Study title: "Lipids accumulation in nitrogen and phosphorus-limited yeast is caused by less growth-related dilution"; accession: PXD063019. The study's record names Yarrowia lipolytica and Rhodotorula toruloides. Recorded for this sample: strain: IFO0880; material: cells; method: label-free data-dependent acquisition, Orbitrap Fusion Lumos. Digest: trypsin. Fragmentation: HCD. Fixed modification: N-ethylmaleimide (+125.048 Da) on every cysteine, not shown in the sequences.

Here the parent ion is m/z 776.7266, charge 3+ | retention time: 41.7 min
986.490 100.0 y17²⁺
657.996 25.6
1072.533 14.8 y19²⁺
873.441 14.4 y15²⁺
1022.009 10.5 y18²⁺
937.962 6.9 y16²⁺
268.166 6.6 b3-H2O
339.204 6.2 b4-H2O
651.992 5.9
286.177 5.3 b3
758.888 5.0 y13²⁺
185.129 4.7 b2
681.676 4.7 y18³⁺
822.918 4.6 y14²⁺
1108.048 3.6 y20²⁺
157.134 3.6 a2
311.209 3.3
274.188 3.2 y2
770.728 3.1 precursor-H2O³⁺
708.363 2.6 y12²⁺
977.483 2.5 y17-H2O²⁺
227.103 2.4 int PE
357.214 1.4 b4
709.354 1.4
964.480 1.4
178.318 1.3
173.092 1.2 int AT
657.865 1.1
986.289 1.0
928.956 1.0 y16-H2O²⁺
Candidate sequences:
1) LATAPETQTTTAVEEERPEVR [confident, 99%]
Modifications: none
Elemental formula: C97H162N28O38
Precursor error: -1.1 ppm
Share of listed intensity explained: 84%
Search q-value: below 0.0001
Observed mass: 2327.158 Da
Termini: one end was not made by the enzyme